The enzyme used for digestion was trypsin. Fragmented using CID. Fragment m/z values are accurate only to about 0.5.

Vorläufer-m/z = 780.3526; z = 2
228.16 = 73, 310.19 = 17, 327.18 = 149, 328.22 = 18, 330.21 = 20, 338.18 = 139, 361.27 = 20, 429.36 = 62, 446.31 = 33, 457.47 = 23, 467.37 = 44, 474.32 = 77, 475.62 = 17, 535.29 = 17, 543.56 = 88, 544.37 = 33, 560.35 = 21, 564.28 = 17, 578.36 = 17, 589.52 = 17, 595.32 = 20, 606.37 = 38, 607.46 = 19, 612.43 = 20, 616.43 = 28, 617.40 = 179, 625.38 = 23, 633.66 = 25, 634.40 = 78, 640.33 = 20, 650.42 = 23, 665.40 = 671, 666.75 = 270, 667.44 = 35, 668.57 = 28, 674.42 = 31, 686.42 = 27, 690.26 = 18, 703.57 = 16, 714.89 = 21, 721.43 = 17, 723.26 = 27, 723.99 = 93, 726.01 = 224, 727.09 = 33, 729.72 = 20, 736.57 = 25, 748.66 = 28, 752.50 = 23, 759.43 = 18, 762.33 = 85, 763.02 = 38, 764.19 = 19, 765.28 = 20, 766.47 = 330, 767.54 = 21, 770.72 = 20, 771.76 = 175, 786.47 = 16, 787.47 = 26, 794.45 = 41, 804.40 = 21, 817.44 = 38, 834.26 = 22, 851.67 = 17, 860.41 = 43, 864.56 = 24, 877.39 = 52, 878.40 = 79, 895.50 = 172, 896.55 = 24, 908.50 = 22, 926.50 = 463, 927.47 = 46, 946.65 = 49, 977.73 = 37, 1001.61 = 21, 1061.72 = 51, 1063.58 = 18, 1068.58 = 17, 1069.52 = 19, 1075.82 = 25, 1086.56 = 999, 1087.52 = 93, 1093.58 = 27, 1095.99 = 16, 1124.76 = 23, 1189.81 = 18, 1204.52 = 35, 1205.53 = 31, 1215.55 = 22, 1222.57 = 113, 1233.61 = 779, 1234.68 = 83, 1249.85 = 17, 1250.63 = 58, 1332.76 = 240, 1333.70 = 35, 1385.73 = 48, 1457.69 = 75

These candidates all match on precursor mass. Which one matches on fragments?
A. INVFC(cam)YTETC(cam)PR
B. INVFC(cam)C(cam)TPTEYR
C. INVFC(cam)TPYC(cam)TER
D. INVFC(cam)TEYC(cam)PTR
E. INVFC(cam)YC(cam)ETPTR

It is B, INVFC(cam)C(cam)TPTEYR.

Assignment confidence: 99%
Interpreted peaks: y8 (1086.56), y9 (1233.61), y5 (665.40), y7 (926.50), y6 (766.47), y10(2+) (666.75), y10 (1332.76), b5-NH3 (617.40), precursor-H2O(2+) (771.76), b7 (895.50), b3 (327.18), y2 (338.18), b10 (1222.57), y8+i (1087.52), y11(2+) (723.99), y9+i (1234.68), b7-NH3 (878.40), b5 (634.40), b4 (474.32), b2 (228.16), b7-H2O (877.39), b11 (1385.73), y7+i (927.47), y3 (467.37), b6 (794.45), a5 (606.37), y10+i (1333.70), b10-H2O (1204.52), a4 (446.31), b5-H2O (616.43), b9 (1093.58), b7+i (896.55), b4-NH3 (457.47), y7-H2O (908.50), y9-H2O (1215.55), y6+i (767.54)